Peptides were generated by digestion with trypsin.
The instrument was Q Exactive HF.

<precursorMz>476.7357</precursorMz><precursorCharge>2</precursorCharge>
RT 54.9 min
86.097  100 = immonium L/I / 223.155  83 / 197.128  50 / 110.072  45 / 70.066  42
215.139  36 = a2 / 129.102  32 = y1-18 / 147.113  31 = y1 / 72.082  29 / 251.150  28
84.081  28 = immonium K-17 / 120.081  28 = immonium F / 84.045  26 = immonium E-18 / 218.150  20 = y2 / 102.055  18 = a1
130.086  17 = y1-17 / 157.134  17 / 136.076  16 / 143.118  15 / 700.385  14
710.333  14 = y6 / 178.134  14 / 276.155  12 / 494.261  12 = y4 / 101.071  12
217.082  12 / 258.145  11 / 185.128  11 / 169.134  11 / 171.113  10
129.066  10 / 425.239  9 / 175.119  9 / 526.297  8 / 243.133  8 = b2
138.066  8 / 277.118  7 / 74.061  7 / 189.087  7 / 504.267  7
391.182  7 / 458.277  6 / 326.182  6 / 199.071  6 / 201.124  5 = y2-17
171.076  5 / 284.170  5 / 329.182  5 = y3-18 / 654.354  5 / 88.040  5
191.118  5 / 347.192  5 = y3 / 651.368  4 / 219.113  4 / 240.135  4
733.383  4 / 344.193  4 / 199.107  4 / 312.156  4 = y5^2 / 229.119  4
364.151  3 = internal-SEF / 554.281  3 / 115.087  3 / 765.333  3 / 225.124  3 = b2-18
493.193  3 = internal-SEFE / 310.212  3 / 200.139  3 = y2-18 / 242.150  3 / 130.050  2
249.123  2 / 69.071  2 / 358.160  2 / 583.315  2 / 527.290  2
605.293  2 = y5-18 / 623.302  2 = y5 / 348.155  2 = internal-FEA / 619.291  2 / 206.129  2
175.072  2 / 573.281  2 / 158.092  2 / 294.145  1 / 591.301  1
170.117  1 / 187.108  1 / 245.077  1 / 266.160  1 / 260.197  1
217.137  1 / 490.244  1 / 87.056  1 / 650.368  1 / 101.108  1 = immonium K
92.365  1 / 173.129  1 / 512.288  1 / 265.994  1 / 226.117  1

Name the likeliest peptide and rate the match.
1. EISEFEAK [high]

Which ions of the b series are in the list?
b2.

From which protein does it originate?
Prefoldin subunit 2 (LOC100786369, I1LYK6), residues 107 to 114 (not unique: other genes encoding it, 3).

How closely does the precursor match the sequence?
m/z (calc) = 476.7347; error = +2.0 ppm.

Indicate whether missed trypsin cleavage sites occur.
None present.